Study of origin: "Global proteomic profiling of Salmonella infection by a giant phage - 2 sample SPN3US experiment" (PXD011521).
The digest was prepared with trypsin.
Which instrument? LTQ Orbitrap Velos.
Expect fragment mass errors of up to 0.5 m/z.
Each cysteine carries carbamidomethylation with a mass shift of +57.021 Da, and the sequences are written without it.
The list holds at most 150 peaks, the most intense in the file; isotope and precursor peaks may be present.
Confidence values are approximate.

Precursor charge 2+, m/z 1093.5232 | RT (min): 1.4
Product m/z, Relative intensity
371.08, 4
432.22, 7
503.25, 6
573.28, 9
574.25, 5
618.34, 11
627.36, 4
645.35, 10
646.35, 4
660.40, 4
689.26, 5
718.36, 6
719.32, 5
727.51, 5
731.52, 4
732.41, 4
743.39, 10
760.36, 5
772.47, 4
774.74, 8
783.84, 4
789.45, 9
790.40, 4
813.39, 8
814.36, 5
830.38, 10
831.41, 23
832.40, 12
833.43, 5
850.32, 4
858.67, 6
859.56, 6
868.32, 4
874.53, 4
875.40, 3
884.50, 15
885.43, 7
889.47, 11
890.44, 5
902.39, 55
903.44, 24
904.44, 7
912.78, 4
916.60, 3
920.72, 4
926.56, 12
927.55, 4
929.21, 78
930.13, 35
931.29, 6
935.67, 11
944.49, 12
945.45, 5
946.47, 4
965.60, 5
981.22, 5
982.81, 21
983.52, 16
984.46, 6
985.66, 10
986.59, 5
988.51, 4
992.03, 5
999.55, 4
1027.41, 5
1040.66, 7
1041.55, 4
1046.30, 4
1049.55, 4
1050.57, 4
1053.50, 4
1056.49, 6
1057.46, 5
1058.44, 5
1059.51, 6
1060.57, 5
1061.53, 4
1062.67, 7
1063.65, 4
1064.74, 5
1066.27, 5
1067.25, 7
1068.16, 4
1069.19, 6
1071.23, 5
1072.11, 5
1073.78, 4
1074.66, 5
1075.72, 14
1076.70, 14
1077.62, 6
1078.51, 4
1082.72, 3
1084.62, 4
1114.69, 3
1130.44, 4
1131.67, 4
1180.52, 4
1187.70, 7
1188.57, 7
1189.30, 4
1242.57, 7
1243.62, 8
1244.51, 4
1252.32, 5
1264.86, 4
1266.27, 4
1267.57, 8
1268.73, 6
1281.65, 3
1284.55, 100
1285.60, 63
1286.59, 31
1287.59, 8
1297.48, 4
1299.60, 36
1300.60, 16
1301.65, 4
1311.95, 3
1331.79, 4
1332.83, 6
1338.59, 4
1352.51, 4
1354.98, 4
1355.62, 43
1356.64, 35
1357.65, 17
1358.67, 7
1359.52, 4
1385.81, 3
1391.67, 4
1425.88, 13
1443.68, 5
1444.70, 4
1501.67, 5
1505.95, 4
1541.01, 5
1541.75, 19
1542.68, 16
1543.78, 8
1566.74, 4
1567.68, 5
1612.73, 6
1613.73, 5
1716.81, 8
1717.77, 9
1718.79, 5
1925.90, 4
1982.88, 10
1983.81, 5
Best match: SEIPFAWAPGWNSPQAWNK, probability 0.99
Mods: none | Calculated monoisotopic mass: 2185.0381 Da | Precursor mass error: -2.9 ppm | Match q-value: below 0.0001 | Stretches of unproven order: S1-E2, P4-F5, Q15-W17, N18-K19
Peak assignments:
  646.35 y5
  743.39 y6
  830.38 y7
  944.49 y8
  1284.55 y11
  1355.62 y12
  1541.75 y13
  1612.73 y14
  929.21 y16^2
  985.66 y17^2
  645.35 b6
  831.41 b7
  902.39 b8
  999.55 b9
  1056.49 b10
  1242.57 b11
  1443.68 b13
  1925.90 b17
  1267.57 y11-NH3
  627.36 b6-H2O
  884.50 b8-H2O
  874.53 a8
  832.40 b7 isotope
  903.44 b8 isotope
  945.45 y8 isotope
  1268.73 y11-NH3 isotope
  1285.60 y11 isotope
  1444.70 b13 isotope
  1542.68 y13 isotope
  1613.73 y14 isotope